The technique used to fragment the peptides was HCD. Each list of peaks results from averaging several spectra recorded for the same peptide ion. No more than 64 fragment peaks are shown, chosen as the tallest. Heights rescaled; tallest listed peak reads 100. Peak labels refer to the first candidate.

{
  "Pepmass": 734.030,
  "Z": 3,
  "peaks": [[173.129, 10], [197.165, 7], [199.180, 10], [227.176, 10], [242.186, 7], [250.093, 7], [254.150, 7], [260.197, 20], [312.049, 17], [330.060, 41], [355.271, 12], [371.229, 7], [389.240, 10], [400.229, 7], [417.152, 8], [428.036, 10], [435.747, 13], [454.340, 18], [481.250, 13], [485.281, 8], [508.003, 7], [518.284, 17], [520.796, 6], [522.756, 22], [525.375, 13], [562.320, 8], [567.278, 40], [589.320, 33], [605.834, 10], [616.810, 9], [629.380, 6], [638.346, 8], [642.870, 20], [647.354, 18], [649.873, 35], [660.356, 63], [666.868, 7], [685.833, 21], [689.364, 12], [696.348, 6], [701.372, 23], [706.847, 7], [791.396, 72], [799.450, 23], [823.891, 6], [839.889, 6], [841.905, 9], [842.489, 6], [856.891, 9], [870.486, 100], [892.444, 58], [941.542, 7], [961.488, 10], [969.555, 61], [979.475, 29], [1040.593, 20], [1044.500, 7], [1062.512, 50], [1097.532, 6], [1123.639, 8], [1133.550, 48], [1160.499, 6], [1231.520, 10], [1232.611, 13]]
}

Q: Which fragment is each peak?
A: int II-CO 199.180, int II 227.176, b(2) 242.186, y(2) 260.197, b(3) 355.271, y(3)-H2O 371.229, y(3) 389.240, b(8)^2 400.229, b(9)^2 435.747, b(4) 454.340, b(10)^2 485.281, y(4) 518.284, b(11)^2 520.796, b(5) 525.375, b(12)-H3PO4^2 562.320, y(11)-H3PO4^2 567.278, y(5) 589.320, b(13)-H3PO4^2 605.834, y(12)-H3PO4^2 616.810, y(6) 660.356, b(14)-H2O^2 696.348, precursor-H3PO4^3 701.372, y(7) 791.396, b(8) 799.450, b(17)^2 841.905, a(9) 842.489, b(9) 870.486, y(8) 892.444, b(10) 969.555, y(9) 979.475, b(11) 1040.593, y(10)-H3PO4 1062.512, b(12)-H3PO4 1123.639, y(11)-H3PO4 1133.550, y(10) 1160.499, y(11) 1231.520, y(12)-H3PO4 1232.611

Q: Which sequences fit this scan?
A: KIIVAC[Carbamidomethyl]GGAVAT[Phospho]STMAAEEIK (prob. 0.90) or KIIVAC[Carbamidomethyl]GGAVATS[Phospho]TMAAEEIK (prob. 0.05)
Localization is not certain.

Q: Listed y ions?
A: y2, y3, y4, y5, y6, y7, y8, y9, y10 and y11.